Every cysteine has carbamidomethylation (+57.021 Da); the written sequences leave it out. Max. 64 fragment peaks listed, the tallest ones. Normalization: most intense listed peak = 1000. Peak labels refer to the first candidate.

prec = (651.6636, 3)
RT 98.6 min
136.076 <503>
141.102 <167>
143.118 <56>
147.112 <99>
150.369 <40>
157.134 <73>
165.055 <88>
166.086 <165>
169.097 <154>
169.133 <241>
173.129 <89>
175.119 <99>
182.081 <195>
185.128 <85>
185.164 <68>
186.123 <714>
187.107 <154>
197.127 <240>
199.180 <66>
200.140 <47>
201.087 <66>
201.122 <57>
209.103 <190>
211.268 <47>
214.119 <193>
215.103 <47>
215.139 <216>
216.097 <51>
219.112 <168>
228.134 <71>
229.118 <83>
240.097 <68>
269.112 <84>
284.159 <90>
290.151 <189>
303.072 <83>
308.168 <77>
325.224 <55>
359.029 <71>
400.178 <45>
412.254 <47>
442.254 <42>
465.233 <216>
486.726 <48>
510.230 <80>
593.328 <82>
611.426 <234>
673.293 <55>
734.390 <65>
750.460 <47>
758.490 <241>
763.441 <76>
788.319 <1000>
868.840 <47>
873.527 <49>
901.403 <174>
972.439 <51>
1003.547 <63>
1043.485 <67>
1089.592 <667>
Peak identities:
- 182.081: y1
- 269.112: y2
- 465.233: y4
- 593.328: y5
- 763.441: y7
- 209.103: b2
- 308.168: b3
- 510.230: b5
- 673.293: b6
- 788.319: b7
- 901.403: b8
- 972.439: b9
- 486.726: b9²⁺
- 1043.485: b10
- 284.159: int(PVS)
- 290.151: int(AAF)
- 325.224: int(VKP)
- 412.254: int(KPVS)
- 136.076: Y immonium
Interpretation: HAVSDYDIAAFAVKPVSY - 0.99
Mods: none
Molecular formula: C91H133N21O27
Monoisotopic mass: 1951.9680 Da
Error: +0.5 ppm
Intensity explained: 38%
Bonds covered: 13 of 17
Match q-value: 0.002

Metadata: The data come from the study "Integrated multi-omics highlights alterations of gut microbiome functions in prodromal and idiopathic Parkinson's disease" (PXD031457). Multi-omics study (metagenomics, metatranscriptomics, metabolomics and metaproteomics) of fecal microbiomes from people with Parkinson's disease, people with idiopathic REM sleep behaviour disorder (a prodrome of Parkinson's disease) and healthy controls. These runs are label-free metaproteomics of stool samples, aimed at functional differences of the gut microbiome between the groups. Conditions of this sample: organism: human gut metagenome; material: feces. The peptides come from proteins digested with trypsin. Spectra from Q Exactive HF.